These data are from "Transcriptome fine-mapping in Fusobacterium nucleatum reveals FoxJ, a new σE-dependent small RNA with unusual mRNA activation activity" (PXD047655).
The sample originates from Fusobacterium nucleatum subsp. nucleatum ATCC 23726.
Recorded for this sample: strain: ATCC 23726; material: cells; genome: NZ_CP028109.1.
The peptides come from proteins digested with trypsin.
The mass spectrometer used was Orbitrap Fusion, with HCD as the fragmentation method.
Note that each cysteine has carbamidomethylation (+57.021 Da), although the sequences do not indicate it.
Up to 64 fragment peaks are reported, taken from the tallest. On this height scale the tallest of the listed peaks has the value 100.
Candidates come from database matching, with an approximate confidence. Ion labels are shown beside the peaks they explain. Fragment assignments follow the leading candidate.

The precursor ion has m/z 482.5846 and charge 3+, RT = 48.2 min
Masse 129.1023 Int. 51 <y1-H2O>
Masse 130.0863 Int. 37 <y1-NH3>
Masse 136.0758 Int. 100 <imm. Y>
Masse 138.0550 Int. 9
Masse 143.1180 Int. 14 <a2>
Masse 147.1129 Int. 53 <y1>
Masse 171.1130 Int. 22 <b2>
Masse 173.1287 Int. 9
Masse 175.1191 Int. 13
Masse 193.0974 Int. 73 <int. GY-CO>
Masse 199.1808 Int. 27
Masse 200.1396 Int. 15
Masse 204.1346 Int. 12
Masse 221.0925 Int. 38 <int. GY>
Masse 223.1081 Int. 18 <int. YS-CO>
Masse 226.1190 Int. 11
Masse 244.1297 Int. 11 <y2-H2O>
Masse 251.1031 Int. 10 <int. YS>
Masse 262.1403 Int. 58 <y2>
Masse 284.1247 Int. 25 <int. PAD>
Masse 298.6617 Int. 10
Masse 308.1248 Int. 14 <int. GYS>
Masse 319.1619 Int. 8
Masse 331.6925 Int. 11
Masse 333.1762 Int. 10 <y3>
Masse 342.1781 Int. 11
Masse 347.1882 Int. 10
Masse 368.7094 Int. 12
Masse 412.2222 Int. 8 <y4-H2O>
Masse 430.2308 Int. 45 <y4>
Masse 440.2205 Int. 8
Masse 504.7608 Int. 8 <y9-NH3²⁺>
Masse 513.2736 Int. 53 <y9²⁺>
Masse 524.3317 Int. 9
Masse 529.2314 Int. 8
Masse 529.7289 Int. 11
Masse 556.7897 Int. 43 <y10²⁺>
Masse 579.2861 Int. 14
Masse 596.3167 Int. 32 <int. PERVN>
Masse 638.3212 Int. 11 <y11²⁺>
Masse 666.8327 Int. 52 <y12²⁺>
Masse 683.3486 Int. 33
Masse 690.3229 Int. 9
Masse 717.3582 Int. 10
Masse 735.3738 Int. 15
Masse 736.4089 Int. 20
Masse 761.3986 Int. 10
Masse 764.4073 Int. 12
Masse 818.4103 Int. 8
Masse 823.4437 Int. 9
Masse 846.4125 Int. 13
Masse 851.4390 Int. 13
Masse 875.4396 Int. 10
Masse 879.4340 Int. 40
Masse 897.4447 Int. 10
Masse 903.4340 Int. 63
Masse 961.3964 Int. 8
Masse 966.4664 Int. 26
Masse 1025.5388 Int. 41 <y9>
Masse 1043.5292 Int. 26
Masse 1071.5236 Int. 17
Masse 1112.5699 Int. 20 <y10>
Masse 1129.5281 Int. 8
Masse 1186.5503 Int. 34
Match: IGYSPERVNPADK (confident)
PTMs: none; Monoisotopic mass: 1444.7310 Da; Precursor error: +0.6 ppm; Intensity explained: 59%; Bond coverage: 8 of 12; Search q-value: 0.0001; Protein match: Nucleotide sugar dehydrogenase (wbtE, D5RFH2); Observed mass: 1444.732 Da